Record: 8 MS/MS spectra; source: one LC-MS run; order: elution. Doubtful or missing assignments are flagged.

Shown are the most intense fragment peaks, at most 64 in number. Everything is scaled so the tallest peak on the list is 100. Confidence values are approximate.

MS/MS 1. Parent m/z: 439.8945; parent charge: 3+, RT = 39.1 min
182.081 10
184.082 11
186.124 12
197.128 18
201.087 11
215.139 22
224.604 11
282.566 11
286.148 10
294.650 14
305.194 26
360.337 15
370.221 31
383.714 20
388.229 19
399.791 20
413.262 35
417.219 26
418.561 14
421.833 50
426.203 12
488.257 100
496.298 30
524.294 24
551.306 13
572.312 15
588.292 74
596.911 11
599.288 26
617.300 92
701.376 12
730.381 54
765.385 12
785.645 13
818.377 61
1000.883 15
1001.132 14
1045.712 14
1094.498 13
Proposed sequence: RAAAAM(ox)IEANQR [90%]
Protein match: Lipoprotein, putative (CT0711, Q8KEH8); Observed mass: 1316.662 Da
Ions assigned:
201.087 → internal EA
286.148 → y2-NH3
294.650 → b6^2
370.221 → b4
417.219 → y3
418.561 → prec-CH4SO^3
488.257 → y4
524.294 → b6-CH4SO
588.292 → b6
599.288 → y5-H2O
617.300 → y5
701.376 → b7
730.381 → y6

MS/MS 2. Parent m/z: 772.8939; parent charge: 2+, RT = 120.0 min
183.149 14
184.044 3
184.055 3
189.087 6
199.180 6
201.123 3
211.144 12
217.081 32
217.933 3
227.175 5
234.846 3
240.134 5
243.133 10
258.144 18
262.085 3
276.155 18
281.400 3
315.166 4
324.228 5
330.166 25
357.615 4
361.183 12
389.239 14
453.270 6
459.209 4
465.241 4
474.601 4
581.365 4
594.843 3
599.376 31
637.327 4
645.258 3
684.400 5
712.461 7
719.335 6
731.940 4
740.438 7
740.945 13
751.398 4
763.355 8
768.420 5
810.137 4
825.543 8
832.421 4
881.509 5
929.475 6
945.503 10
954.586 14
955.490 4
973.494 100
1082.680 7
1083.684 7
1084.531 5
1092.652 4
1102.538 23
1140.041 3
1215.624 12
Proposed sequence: SELLEPLSTVDEGR [90%]
Protein match: Transcriptional regulator MntR (CT1737, Q8KBP8); Observed mass: 1543.773 Da
Ions assigned:
183.149 → internal PL-CO
189.087 → a2
199.180 → internal LL-CO
201.123 → internal LS
211.144 → internal PL
217.081 → b2
227.175 → internal LL
243.133 → internal EL
330.166 → b3
361.183 → y3
453.270 → internal LLEP
763.355 → y7
955.490 → y9-H2O
973.494 → y9
1084.531 → y10-H2O
1102.538 → y10
1215.624 → y11

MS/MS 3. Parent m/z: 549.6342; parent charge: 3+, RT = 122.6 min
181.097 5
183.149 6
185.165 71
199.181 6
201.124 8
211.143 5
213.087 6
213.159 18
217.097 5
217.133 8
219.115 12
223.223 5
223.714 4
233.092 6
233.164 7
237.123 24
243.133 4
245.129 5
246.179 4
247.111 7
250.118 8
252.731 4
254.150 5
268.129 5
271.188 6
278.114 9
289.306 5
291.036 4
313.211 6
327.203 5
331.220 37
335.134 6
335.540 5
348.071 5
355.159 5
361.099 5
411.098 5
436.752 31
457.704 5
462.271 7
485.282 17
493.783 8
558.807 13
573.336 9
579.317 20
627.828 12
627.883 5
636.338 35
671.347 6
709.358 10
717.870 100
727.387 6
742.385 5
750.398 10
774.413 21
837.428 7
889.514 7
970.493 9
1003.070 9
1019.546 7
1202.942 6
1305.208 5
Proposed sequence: VIYNGLDIAELDRR [90%]
Protein match: Glycosyl transferase (CT0226, Q8KFU5); Observed mass: 1645.881 Da
Ions assigned:
185.165 → a2
213.159 → b2
243.133 → internal EL
250.118 → internal YN-CO
278.114 → internal YN
313.211 → y2-H2O
331.220 → y2
335.134 → internal YNG
436.752 → y7^2
579.317 → y10^2
627.828 → y11-NH3^2
636.338 → y11^2
671.347 → y5-NH3
709.358 → y12-NH3^2
717.870 → y12^2
742.385 → y6-NH3
774.413 → y13^2
970.493 → y8-NH3

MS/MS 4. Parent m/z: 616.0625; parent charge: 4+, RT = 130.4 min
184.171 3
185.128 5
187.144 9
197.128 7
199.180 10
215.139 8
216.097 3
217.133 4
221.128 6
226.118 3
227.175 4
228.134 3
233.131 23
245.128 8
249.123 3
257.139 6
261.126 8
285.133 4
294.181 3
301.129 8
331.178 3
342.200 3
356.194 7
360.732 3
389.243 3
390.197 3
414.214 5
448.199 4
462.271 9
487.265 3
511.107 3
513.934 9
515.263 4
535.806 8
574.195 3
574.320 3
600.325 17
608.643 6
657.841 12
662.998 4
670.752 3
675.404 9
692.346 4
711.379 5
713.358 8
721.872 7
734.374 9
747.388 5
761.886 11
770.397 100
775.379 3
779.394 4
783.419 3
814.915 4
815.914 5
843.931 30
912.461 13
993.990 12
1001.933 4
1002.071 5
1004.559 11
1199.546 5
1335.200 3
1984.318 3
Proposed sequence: M(ox)LTIYHFPQDEAALREQLNR [90%]
Protein match: Histidinol dehydrogenase (hisD, Q8KEY6); Observed mass: 2460.221 Da
Ions assigned:
185.128 → internal AL
187.144 → internal LT-CO
197.128 → b2-CH4SO
215.139 → internal LT
217.133 → internal FP-CO
226.118 → internal PQ
228.134 → internal LN
233.131 → a2
245.128 → internal FP
257.139 → internal HF-CO
261.126 → b2
285.133 → internal HF
301.129 → internal YH
356.194 → internal QLN
414.214 → internal IYH
448.199 → internal YHF
513.934 → y13^3
515.263 → internal TIYH
535.806 → y9^2
574.320 → b5-CH4SO
600.325 → y10^2
608.643 → y15^3
657.841 → y11^2
662.998 → y16^3
711.379 → b6-CH4SO
713.358 → y12-NH3^2
721.872 → y12^2
734.374 → y18^3
747.388 → a6
761.886 → y13-NH3^2
770.397 → y13^2
775.379 → b6
843.931 → y14^2
912.461 → y15^2
993.990 → y16^2

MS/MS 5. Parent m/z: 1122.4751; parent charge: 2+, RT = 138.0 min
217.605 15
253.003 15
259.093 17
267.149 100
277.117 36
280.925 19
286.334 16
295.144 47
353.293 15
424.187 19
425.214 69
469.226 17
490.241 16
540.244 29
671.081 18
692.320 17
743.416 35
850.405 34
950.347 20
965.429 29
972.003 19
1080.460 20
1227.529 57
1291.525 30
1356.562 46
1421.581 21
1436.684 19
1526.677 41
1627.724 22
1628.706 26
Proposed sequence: FFEETGLEFDDNM(ox)IDSYR [90%]
Protein match: Sulfite reductase, dissimilatory-type, beta subunit (dsrB-1, Q8KE39); Observed mass: 2242.936 Da
Ions assigned:
267.149 → a2
295.144 → b2
424.187 → b3
425.214 → y3
540.244 → y4
850.405 → y7-CH4SO
965.429 → y8-CH4SO
1080.460 → y9-CH4SO
1227.529 → y10-CH4SO
1291.525 → y10
1526.677 → y13-CH4SO
1627.724 → y14-CH4SO

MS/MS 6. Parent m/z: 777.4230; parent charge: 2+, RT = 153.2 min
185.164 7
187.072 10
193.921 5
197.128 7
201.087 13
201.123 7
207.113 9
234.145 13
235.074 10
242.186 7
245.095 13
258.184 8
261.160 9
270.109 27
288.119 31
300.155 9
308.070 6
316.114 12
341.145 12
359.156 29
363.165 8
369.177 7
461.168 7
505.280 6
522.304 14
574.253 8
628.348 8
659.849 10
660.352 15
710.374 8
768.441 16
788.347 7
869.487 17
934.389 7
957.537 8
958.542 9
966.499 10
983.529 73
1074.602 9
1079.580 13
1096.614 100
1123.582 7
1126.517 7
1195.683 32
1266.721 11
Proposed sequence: ASEAVINTFVALYR [98%]
Protein match: Valine--tRNA ligase (valS, Q8KC74); Observed mass: 1552.831 Da
Ions assigned:
201.087 → internal EA
270.109 → b3-H2O
288.119 → b3
300.155 → internal EAV
341.145 → b4-H2O
359.156 → b4
363.165 → internal NTF
505.280 → y4-NH3
522.304 → y4
768.441 → y6
869.487 → y7
966.499 → y8-NH3
983.529 → y8
1079.580 → y9-NH3
1096.614 → y9
1195.683 → y10
1266.721 → y11

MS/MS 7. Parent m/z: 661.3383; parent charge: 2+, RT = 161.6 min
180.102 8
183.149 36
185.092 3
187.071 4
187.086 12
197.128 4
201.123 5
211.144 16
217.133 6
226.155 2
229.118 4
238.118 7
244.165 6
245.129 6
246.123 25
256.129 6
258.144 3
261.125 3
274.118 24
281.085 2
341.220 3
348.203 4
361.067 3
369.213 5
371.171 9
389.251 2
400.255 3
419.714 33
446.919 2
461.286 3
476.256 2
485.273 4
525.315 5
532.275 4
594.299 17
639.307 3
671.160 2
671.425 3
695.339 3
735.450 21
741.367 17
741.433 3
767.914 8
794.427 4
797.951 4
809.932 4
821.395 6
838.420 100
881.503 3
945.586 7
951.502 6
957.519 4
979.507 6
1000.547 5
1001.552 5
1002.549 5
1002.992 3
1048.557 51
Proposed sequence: SWPLPFGSFAGR [90%]
Protein match: Geranylgeranyl hydrogenase BchP, putative (CT1232, Q8KD24); Observed mass: 1320.662 Da
Ions assigned:
183.149 → internal PL-CO
211.144 → internal PL
217.133 → internal PF-CO
245.129 → internal PF
246.123 → a2
274.118 → b2
371.171 → b3
419.714 → y8^2
476.256 → y9^2
594.299 → y6
741.367 → y7
821.395 → y8-NH3
838.420 → y8
951.502 → y9
1048.557 → y10
Further peaks fit a co-eluting peptide: LM(ox)AALKDAGIPSAIYYPIPLHLQK (4+, m/z 660.62): b2 261.125, y4 525.315, y6 735.450, y8 945.586, b10 1000.547

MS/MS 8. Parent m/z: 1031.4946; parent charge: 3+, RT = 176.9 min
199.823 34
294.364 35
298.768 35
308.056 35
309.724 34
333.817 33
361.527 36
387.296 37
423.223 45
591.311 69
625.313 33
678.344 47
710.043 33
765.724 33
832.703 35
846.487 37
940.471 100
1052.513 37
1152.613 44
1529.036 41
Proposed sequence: SM(ox)FEQADVPVFITDTDGALVYVSPAFEK [60%]
Observed mass: 3091.462 Da
Ions assigned:
423.223 → y3
591.311 → y5
678.344 → y6
940.471 → y8
1152.613 → y10

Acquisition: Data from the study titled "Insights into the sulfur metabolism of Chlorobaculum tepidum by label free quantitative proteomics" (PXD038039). The sample was taken from Chlorobaculum tepidum TLS. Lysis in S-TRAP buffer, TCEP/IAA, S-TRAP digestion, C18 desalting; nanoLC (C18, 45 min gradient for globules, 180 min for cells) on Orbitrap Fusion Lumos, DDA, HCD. Conditions of this sample: material: whole cell lysate; time: 40 hours post incubation. Enzyme: trypsin. Fragmentation = HCD.